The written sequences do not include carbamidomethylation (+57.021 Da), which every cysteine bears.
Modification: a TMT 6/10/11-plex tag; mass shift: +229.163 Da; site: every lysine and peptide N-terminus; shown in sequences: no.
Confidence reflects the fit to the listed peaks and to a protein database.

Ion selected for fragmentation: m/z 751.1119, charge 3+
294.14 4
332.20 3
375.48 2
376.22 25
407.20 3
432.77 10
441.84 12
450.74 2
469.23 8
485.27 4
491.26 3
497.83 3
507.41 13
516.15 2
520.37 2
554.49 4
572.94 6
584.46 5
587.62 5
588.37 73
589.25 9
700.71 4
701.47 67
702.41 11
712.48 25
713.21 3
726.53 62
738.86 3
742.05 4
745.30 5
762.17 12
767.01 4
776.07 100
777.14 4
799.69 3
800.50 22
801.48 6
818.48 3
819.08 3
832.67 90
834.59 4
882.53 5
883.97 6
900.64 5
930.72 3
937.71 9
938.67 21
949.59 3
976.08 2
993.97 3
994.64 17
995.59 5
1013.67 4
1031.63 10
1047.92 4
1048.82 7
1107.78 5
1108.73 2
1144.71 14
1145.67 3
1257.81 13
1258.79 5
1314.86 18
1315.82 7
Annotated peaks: 376.22 is y1 +K; 491.26 is y2 +D; 588.37 is y3 +P; 701.47 is y4 +L; 800.50 is y5 +V; 937.71 is y6 +H; 469.23 is y6^2+; 994.64 is y7 +G; 497.83 is y7^2+; 1107.78 is y8 +I; 554.49 is y8^2+; 834.59 is y14^2+; 883.97 is y15^2+ +V; 976.08 is y17^2+ +AL; 584.46 is b4; 900.64 is b8; 1031.63 is b9 +M; 1144.71 is b10 +I; 572.94 is b10^2+; 1257.81 is b11 +I; 1314.86 is b12 +G; 726.53 is b13^2+ +H; 776.07 is b14^2+ +V; 832.67 is b15^2+ +L; 938.67 is b17^2+ +PD; 882.53 is b8-H2O; 507.41 is b9-H2O^2+; 767.01 is b14-H2O^2+; 589.25 is y3 M+1; 702.41 is y4 M+1; 801.48 is y5 M+1; 995.59 is y7 M+1; 1108.73 is y8 M+1; 1145.67 is b10 M+1; 1258.79 is b11 M+1; 1315.82 is b12 M+1
Top hit: AALVGGTTMIIGHVLPDK
Confidence: 99%
Mods: only the fixed ones; Molecular formula: C96[13C]8H177N23[15N]2O27S; Calculated mass: 2250.3176 Da; Mass error: -1.6 ppm; Matched intensity: 82%; Cleavages seen: 13 of 17; Species: Homo sapiens; Measured neutral mass: 2250.314 Da; Order taken from the database: A2-L3, G5-T8

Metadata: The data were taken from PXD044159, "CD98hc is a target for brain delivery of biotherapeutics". The analysed material came from Homo sapiens. Proteins were cut into peptides with trypsin. Acquired on Orbitrap Fusion with CID. Fragment m/z values are accurate only to about 0.5.